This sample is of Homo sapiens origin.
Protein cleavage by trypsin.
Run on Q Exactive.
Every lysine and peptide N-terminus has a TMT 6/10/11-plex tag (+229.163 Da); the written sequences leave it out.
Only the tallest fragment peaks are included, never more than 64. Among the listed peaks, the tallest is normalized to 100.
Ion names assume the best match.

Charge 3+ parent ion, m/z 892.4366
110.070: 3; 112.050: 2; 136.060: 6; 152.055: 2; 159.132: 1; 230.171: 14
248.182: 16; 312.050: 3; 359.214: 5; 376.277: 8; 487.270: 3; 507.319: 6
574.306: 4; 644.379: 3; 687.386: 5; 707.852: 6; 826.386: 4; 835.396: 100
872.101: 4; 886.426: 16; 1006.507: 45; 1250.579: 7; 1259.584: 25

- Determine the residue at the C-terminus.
  Lysine, i.e. K.

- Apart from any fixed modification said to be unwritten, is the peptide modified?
  None.

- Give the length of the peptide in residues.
  18 amino acid residues.

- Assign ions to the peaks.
  376.277 → y1
507.319 → y2
644.379 → y3
835.396 → y11++
359.214 → b1
487.270 → b2
574.306 → b3
687.386 → b4
1006.507 → b7
707.852 → b10++
826.386 → y11-H2O++
886.426 → parent-H2O+++
110.070 → imm(H)
230.171 → tag ion

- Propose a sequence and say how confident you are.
  1. EQSIFGDHRDEEEETHMK, 99%

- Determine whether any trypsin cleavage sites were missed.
  The missed-cleavage count is 1, with no cut after R9.

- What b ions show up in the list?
  b1, b2, b3, b4, b7 and b10.

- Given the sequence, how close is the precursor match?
  Compared with the calculated m/z (892.4306), the error amounts to +6.8 ppm.